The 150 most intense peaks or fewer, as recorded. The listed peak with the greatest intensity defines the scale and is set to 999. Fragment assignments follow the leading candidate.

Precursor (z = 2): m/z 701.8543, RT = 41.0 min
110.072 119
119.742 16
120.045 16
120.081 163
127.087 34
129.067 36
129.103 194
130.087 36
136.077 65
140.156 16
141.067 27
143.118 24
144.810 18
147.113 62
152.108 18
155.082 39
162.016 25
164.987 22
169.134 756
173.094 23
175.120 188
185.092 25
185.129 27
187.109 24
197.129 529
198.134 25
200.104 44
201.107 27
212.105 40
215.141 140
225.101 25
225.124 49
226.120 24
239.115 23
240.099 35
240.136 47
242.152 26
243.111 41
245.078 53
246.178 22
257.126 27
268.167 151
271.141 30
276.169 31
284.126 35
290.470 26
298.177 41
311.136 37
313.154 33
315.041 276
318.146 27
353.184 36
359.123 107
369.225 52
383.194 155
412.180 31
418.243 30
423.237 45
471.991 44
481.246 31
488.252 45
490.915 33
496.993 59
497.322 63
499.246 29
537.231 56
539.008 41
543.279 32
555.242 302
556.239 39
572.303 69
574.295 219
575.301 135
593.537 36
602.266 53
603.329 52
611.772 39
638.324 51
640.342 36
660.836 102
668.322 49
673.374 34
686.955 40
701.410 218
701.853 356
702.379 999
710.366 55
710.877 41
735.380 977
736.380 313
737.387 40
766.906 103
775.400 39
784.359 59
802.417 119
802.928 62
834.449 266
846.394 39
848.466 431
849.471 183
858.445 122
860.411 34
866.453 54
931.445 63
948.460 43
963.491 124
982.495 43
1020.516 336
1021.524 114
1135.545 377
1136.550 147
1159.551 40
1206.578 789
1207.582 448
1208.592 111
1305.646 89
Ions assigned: 120.081 = immonium F; 169.134 = a2; 175.120 = y1; 185.092 = internal PS; 197.129 = b2; 198.134 = b2 iso1; 268.167 = b3; 276.169 = y2; 298.177 = internal IPS; 313.154 = internal PSQ; 359.123 = internal ADGD; 383.194 = b4; 423.237 = y3; 537.231 = b6-18; 555.242 = b6; 638.324 = y5; 668.322 = b7; 701.853 = precursor(2+); 735.380 = y6; 736.380 = y6 iso1; 737.387 = y6 iso2; 848.466 = y7; 849.471 = y7 iso1; 963.491 = y8; 1020.516 = y9; 1021.524 = y9 iso1; 1135.545 = y10; 1136.550 = y10 iso1; 1206.578 = y11; 1207.582 = y11 iso1; 1208.592 = y11 iso2; 1305.646 = y12
Top hit: PVADGDIPSQFTR
Match probability: 99%
Other contenders: none in contention
Modifications: none; Chemical formula: C61H95N17O21; Calculated mass: 1401.6888 Da; Precursor mass error: +3.7 ppm; Share of listed intensity explained: 57%; Backbone bonds with an ion: 11 of 12; Species: Homo sapiens; Neutral mass: 1401.694 Da

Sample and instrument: The sample analysed here came from Homo sapiens. Precursors were fragmented using HCD.